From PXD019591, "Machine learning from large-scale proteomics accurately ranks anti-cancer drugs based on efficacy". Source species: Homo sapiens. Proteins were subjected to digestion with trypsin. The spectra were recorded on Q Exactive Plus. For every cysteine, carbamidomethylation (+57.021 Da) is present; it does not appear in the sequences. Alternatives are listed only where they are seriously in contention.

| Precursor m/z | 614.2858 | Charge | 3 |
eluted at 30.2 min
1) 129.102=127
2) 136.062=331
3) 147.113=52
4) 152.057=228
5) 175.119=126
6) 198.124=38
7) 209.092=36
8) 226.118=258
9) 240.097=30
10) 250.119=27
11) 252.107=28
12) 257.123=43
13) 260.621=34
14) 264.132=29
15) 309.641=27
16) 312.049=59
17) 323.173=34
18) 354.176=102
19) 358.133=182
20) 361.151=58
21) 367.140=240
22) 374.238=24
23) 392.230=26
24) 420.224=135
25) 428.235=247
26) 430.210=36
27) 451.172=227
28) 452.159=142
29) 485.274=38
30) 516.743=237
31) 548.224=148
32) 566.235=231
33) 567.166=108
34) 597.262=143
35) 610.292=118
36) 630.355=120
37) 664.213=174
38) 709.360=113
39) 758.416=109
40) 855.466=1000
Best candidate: QPCT(ph)PPPQPQQQQVK
ID confidence: 0.99
Monoisotopic mass: 1839.8339 Da; Precursor error: +0.9 ppm; Backbone bonds with an ion: 8 of 14; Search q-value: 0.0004; Source protein: Cornifin-A (SPRR1A, P35321); Protein's organism: Homo sapiens; Neutral mass: 1839.836 Da
Peak labels: y1 at 147.113, y3 at 374.238, y5 at 630.355, y6 at 758.416, y7 at 855.466, y7²⁺ at 428.235, b2 at 226.118, b4 at 567.166, b5 at 664.213, y1-H2O at 129.102, y4-NH3 at 485.274, b2-NH3 at 209.092, b5-H3PO4 at 566.235, a2 at 198.124, QQ internal at 257.123, PPQ internal at 323.173, QPQ internal at 354.176, PPPQ internal at 420.224, PQQQQ internal at 610.292, PQQQQV internal at 709.360